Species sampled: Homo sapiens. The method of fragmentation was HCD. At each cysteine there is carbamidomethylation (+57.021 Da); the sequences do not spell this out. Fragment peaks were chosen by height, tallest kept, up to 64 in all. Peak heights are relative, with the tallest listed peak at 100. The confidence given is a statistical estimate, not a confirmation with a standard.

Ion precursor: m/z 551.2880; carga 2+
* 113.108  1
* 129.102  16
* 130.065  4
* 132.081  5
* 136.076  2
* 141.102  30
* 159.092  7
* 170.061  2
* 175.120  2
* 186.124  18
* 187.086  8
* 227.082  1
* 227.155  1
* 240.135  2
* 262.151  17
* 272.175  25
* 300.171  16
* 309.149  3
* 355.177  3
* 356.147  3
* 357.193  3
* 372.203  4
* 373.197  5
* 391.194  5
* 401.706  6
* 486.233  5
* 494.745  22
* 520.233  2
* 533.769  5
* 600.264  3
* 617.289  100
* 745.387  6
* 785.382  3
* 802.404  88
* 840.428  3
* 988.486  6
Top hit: LWGKPEESR (99%)
Elemental formula: C49H76N14O15; Calculated monoisotopic mass: 1100.5615 Da; Precursor error: -0.0 ppm; Bonds covered: 8 of 8; Neutral mass: 1100.561 Da; Order taken from the database: none
Peak assignments: 159.092 imm. W; 175.120 y(1); 186.124 int GK; 262.151 y(2); 272.175 a(2); 300.171 b(2); 309.149 y(5)++; 356.147 int PEE; 357.193 b(3); 372.203 int WGK; 373.197 y(6)++; 391.194 y(3); 401.706 y(7)++; 486.233 y(8)-NH3++; 494.745 y(8)++; 520.233 y(4); 600.264 y(5)-NH3; 617.289 y(5); 745.387 y(6); 785.382 y(7)-NH3; 802.404 y(7); 840.428 b(7); 988.486 y(8)